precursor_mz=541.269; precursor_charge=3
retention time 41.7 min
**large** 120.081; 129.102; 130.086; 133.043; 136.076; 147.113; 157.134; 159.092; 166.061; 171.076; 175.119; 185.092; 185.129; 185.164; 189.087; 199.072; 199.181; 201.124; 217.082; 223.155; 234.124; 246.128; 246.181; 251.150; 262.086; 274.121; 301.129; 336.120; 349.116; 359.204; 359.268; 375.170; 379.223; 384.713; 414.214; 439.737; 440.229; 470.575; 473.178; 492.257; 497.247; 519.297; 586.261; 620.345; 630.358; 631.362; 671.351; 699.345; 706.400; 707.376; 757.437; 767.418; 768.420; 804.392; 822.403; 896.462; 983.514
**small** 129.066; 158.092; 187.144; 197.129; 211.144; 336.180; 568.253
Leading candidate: LHYGDLTDSTC[+57.0215]LVK
Confidence: 99%
PTMs: carbamidomethylation on C11
Molecular formula: C70H112N18O24S
Calculated mass: 1620.7818 Da
Bonds covered: 11 of 13
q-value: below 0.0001
Protein match: GDP-mannose 4,6 dehydratase (GMDS, O60547)
Order not fixed by the main ion series: L1-H2, G4-D5
Fragment ions:
251.15	b2
586.26	b5
147.11	y1
136.08	Y immonium
129.10	y1-H2O
822.40	y7
707.38	y6
699.35	b6
130.09	y1-NH3
620.35	y5
246.18	y2
414.21	b3
223.16	a2
133.04	C(cam) immonium
519.30	y4
671.35	a6
473.18	HYGD internal
217.08	TD internal
246.13	C[+57.0215]L-CO internal
274.12	C[+57.0215]L internal
301.13	HY internal
336.12	YGD internal
171.08	ST-H2O internal
189.09	ST internal
359.27	y3
262.09	TC[+57.0215] internal
349.12	STC[+57.0215] internal
375.17	TC[+57.0215]L internal
199.07	TD-H2O internal
804.39	y7-H2O
568.25	b5-H2O

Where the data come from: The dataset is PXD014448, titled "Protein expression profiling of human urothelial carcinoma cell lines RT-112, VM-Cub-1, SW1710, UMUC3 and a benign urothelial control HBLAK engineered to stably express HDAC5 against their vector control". This sample is of Homo sapiens origin. Digested with trypsin. Measured on Q Exactive (HCD).